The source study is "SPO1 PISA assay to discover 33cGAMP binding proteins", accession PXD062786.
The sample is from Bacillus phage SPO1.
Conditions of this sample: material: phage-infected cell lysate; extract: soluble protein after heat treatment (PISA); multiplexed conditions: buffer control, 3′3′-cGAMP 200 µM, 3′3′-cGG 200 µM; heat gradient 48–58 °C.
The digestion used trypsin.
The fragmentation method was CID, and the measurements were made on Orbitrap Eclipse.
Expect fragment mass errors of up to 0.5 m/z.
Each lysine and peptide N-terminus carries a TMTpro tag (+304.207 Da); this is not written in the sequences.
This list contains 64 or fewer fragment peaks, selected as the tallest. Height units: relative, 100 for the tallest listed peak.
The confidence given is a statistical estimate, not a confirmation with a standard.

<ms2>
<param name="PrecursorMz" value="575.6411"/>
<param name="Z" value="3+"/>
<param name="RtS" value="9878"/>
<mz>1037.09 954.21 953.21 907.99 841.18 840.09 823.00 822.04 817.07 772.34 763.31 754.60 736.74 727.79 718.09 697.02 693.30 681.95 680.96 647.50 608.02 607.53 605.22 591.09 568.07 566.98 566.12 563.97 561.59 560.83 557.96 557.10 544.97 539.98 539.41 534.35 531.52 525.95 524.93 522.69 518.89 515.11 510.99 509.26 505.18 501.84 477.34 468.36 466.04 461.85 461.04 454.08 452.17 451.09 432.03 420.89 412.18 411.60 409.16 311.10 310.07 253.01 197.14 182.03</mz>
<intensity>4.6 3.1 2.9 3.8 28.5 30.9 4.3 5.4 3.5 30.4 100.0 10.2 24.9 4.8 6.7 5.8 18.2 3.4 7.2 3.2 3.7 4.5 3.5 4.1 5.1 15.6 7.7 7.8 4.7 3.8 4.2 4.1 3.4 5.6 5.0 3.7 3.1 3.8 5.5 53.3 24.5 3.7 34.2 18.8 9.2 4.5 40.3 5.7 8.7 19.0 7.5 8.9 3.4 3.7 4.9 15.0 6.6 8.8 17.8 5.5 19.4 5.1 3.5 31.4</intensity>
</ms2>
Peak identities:
ion	m/z
y1	182.03
y2	253.01
y5	510.99
b4	605.22
b6^2+	409.16
b7^2+	466.04
b8^2+	522.69
b10^2+	608.02
b12^2+	693.30
b13^2+	736.74
b14^2+	772.34
b14-18^2+	763.31
Candidate peptides:
1) GGGEIVNLLGNGSAY	probable, 90%
Mods: only the fixed ones | Calculated mass: 1723.9066 Da | Error: -2.9 ppm | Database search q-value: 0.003 | Observed mass: 1723.901 Da | Termini: one end was not made by the enzyme